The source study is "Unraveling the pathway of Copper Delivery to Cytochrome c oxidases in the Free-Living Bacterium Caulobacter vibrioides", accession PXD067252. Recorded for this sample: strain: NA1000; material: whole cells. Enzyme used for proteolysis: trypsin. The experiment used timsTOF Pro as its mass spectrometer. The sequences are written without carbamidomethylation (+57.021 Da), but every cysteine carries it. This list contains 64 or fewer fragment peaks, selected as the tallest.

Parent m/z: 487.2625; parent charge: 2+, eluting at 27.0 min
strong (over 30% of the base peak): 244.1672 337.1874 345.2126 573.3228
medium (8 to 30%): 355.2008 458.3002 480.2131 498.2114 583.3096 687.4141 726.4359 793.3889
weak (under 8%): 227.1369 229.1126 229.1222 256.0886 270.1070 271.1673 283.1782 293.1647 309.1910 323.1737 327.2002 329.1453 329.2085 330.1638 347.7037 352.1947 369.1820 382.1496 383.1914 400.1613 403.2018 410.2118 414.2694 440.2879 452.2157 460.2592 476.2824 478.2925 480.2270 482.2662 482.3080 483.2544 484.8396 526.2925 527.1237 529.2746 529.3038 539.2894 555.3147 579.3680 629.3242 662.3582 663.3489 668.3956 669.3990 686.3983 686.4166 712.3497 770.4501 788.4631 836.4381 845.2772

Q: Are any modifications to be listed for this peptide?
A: None to report.

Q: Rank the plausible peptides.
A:
  EGTIDLTPK [99%]

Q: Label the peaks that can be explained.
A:
- y2-NH3, 227.14
- y2, 244.17
- b3-H2O, 270.11
- y3-H2O, 327.20
- y3, 345.21
- b4-H2O, 383.19
- y4-H2O, 440.29
- y4, 458.30
- b5-H2O, 498.21
- y5-H2O, 555.31
- y5, 573.32
- b6, 629.32
- y6-H2O, 668.40
- y6-NH3, 669.40
- y6, 686.42
- b7-H2O, 712.35

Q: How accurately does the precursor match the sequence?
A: theoretical_mz=487.2637; error=-2.4 ppm.

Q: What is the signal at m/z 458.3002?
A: Assignment for m/z 458.3002: y4, i.e. the last 4 residues (LTPK), charge 1+.

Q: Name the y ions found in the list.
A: y2, y3, y4, y5 and y6.

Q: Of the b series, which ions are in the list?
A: b6.